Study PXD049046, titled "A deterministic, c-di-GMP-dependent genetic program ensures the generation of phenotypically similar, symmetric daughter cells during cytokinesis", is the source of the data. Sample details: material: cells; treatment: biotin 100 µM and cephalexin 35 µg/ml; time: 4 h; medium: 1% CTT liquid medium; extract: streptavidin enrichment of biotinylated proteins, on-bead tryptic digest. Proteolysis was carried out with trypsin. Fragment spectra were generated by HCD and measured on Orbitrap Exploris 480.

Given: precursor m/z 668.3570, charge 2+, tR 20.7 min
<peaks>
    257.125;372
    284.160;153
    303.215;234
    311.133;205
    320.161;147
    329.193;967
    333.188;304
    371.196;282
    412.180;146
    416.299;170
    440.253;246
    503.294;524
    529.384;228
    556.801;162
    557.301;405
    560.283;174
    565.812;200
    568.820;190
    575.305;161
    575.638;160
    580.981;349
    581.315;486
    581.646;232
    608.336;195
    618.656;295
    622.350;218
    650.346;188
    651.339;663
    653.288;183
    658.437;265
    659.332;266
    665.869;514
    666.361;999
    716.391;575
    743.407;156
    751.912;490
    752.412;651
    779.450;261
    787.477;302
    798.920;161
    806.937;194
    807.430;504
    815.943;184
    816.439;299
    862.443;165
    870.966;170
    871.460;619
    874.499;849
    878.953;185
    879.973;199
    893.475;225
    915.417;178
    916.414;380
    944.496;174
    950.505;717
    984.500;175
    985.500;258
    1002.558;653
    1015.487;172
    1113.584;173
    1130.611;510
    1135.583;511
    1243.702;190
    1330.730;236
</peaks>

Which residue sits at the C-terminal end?
R, that is, arginine.

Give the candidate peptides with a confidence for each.
SLGQGNLYGLSAR
Estimated confidence: 99%

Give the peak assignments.
333.188 y3, 503.294 y5, 666.361 y6, 779.450 y7, 893.475 y8, 950.505 y9, 1135.583 y11, 985.500 b10-18

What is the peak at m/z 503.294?
Ion y5 is the peak at m/z 503.294: the last 5 residues (GLSAR), charge 1+.